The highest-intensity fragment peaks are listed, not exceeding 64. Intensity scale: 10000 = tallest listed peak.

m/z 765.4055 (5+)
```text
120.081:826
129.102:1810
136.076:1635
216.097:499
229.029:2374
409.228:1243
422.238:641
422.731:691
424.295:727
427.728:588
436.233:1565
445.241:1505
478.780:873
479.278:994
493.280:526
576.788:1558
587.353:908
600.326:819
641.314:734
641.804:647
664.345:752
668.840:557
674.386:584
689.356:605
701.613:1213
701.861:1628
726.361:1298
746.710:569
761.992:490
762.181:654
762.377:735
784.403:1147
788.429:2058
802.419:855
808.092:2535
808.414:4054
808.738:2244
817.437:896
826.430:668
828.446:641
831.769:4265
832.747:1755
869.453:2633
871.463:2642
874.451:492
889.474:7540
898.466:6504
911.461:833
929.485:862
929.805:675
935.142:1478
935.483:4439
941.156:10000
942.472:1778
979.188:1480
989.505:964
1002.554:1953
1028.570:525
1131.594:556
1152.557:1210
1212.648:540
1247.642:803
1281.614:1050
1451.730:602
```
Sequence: KPVVYSNTIQSLAAIVRAMDTLGIEYGDKERKADA [very high]
Elemental formula: C167H276N46O54S | Precursor mass error: -1.9 ppm | Backbone bonds with an ion: 18 of 34 | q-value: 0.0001 | Source protein: Guanine nucleotide-binding protein G(o) subunit alpha (GNAO1, P09471) | Residues: 70-104 | Precursor neutral mass: 3821.991 Da
Annotation:
689.36	y6
817.44	y7
409.23	y7++
989.51	y9
1152.56	y10
576.79	y10++
1281.61	y11
641.31	y11++
1451.73	y13
726.36	y13++
746.71	y20+++
784.40	y21+++
808.09	y22+++
831.77	y23+++
869.45	y24+++
898.47	y25+++
941.16	y26+++
424.30	b4
587.35	b5
674.39	b6
788.43	b7
889.47	b8
445.24	b8++
1002.55	b9
871.46	b8-H2O
436.23	b8-H2O++
493.28	b9-NH3++
600.33	b11-H2O++
761.99	parent-NH3^5
216.10	internal-NT
136.08	imm. Y

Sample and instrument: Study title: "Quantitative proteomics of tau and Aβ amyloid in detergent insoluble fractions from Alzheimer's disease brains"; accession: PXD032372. The origin of the sample is Homo sapiens. The digestion used Lys-N. Acquisition: HCD on Orbitrap Eclipse.